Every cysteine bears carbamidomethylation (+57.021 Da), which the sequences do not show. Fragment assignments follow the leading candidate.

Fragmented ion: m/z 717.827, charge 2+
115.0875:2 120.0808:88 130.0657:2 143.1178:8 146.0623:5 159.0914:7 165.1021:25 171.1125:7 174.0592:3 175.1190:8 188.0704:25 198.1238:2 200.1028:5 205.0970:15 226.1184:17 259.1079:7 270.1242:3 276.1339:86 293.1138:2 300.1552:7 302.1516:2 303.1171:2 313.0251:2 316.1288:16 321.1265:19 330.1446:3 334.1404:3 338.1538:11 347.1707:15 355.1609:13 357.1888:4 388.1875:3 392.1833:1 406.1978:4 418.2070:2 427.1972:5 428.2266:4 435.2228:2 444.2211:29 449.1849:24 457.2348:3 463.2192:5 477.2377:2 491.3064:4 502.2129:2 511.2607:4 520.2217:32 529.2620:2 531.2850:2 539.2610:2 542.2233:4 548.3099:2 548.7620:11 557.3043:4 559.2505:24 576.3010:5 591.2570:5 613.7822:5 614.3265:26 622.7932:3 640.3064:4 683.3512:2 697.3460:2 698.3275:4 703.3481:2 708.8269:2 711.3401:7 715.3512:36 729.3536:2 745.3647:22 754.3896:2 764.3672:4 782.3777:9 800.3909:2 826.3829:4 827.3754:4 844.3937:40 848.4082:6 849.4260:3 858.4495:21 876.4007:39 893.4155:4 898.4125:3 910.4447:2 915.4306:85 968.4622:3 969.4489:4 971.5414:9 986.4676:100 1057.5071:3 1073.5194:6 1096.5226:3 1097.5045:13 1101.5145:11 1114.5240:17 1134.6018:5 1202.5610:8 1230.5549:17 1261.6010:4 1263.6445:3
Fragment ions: 205.0970 y1 | 334.1404 y2 | 559.2505 y4 | 715.3512 y5 | 844.3937 y6 | 915.4306 y7 | 986.4676 y8 | 1114.5240 y9 | 1261.6010 y10 | 174.0592 b1 | 321.1265 b2 | 449.1849 b3 | 520.2217 b4 | 591.2570 b5 | 876.4007 b7 | 1101.5145 b9 | 1230.5549 b10 | 316.1288 y2-H2O | 542.2233 y4-NH3 | 697.3460 y5-H2O | 698.3275 y5-NH3 | 826.3829 y6-H2O | 898.4125 y7-NH3 | 968.4622 y8-H2O | 969.4489 y8-NH3 | 1096.5226 y9-H2O | 1097.5045 y9-NH3 | 548.7620 y9-H2O 2+ | 622.7932 y10-NH3 2+ | 303.1171 b2-H2O | 502.2129 b4-H2O | 146.0623 a1 | 848.4082 a7 | 1073.5194 a9 | 1202.5610 a10 | 708.8269 prec-H2O 2+ | 198.1238 int PQ-CO | 200.1028 int QA | 226.1184 int PQ | 276.1339 int FQ | 347.1707 int FQA | 355.1609 int PQE | 357.1888 int AER | 418.2070 int FQAA | 428.2266 int AAER | 511.2607 int ERPQ | 120.0808 Imm-F | 159.0914 Imm-W
Call: (ac)-MFQAAERPQEW
Match probability: 99%
Modified residues: acetylation on the N-terminus | Elemental formula: C64H91N17O19S | Explained intensity: 71% | Bonds covered: 9 of 10 | Source protein: NF-kappa-B inhibitor alpha (NFKBIA, P25963) | Species: Homo sapiens | Stretches of unproven order: P8-Q9

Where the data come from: The sample under study is from Homo sapiens. Ions fragmented via HCD.